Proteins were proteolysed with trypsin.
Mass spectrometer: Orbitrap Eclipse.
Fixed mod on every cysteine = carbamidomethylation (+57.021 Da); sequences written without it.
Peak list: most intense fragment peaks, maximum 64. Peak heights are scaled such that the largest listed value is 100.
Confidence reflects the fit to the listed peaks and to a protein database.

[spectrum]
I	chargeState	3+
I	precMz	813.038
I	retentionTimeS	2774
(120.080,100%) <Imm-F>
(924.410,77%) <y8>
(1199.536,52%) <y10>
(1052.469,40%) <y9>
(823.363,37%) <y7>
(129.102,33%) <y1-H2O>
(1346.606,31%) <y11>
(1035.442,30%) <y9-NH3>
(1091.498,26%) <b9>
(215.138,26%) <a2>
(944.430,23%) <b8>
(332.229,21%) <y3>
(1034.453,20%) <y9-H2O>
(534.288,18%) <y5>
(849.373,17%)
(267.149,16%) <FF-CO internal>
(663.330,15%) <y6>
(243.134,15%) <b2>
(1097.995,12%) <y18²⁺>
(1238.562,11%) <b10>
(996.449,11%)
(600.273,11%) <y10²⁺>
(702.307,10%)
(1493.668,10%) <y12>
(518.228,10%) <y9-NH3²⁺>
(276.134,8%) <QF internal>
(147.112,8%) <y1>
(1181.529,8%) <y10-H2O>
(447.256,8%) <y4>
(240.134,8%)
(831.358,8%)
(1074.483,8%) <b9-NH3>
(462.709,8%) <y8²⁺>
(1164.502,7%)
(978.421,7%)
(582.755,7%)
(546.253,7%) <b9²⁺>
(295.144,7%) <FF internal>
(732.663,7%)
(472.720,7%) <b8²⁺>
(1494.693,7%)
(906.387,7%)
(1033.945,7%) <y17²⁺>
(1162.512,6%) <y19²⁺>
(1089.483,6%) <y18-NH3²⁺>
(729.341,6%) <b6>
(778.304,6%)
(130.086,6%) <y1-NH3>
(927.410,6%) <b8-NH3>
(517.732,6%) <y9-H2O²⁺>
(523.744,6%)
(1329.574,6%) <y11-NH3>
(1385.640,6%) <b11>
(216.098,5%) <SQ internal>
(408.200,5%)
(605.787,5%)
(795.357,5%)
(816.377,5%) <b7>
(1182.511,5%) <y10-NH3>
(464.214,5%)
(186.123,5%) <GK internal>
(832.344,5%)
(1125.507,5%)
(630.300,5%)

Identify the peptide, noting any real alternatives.
* IEKDENSQFFFQTCESDGKK (prob. 99%)

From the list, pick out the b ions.
b2, b6, b7, b8, b9, b10 and b11.

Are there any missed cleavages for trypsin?
2 in total, after K3 and K19.